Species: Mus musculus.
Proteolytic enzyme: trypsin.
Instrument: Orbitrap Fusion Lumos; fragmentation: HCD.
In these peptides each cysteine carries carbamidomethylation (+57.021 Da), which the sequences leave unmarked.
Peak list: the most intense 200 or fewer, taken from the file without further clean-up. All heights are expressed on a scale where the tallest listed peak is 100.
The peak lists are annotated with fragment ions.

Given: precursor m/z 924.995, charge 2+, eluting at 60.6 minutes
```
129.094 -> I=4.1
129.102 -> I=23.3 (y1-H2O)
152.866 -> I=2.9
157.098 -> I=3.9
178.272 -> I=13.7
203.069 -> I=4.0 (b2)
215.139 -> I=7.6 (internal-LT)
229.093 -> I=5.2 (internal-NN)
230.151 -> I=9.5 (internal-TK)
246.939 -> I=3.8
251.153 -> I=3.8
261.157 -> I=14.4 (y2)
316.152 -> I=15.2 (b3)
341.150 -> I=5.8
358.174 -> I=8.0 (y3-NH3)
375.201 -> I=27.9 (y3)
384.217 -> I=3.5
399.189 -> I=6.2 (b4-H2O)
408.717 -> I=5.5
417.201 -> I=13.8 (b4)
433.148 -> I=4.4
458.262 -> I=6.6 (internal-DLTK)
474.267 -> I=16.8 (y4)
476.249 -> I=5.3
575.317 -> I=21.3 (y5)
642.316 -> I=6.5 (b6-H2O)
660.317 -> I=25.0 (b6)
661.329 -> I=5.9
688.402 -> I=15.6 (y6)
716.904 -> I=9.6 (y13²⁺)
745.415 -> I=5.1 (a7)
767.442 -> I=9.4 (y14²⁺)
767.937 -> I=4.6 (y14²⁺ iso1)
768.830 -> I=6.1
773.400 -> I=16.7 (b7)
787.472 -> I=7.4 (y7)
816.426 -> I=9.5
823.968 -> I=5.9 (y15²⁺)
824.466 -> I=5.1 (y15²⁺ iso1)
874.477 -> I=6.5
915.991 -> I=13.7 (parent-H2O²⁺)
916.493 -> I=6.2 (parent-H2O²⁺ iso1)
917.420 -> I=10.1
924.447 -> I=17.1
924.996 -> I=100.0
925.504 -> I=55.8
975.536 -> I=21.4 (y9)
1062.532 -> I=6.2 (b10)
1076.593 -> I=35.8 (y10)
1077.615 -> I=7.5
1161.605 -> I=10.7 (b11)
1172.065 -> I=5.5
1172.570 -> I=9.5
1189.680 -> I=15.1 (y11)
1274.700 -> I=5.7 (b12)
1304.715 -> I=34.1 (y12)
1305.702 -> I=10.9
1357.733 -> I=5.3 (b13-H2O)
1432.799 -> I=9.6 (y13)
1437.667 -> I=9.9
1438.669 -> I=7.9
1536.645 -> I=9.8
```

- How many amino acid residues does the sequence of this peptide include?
  17 residues long.

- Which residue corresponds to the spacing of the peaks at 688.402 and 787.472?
  Spacing 99.070 -> valine (V), residue mass 99.068.

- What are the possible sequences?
  SDLTKDITTSVLTVNNK
Match probability: 0.99

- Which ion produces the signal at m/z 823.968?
  The m/z 823.968 peak is y15²⁺, meaning the last 15 residues (LTKDITTSVLTVNNK), charge 2+.

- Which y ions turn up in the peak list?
  y2, y3, y4, y5, y6, y7, y9, y10, y11, y12, y13, y14 and y15.

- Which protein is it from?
  Glycine N-methyltransferase (Gnmt, Q9QXF8), residues 197 to 213.

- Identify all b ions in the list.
  b2, b3, b4, b6, b7, b10, b11 and b12.